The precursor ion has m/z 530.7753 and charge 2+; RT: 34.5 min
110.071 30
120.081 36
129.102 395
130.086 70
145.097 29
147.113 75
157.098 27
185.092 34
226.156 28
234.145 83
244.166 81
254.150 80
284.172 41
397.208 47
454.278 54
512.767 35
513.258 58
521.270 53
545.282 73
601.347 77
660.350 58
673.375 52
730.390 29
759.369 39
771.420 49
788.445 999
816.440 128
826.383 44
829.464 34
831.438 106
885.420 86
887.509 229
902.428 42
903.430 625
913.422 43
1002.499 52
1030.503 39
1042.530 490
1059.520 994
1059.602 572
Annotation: 147.113: y1 | 284.172: y2 | 454.278: y4 | 601.347: y5 | 730.390: y6 | 831.438: y7 | 129.102: y1-18 | 130.086: y1-17 | 759.369: b7-18 | 110.071: Imm-H | 120.081: Imm-F
Putative IDs:
- QTTEFGIHK, probability 0.90
Mods: none
Molecular formula: C47H73N13O15
Theoretical neutral mass: 1059.5349 Da
Share of listed intensity explained: 16%
Protein: Rab11 family-interacting protein 1 (RAB11FIP1, Q6WKZ4)
Location: 1045-1053
Taxon: Homo sapiens
Precursor neutral mass: 1059.536 Da

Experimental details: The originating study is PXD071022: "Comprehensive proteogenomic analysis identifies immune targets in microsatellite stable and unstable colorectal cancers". Biological source: Homo sapiens. The sample: material: primary tumor tissue (colon); clinical group: colorectal adenocarcinoma; extract: HLA class I peptides (W6/32 immunoprecipitation). A protease was not used on the sample before the peptides were measured. Instrument: Orbitrap Ascend.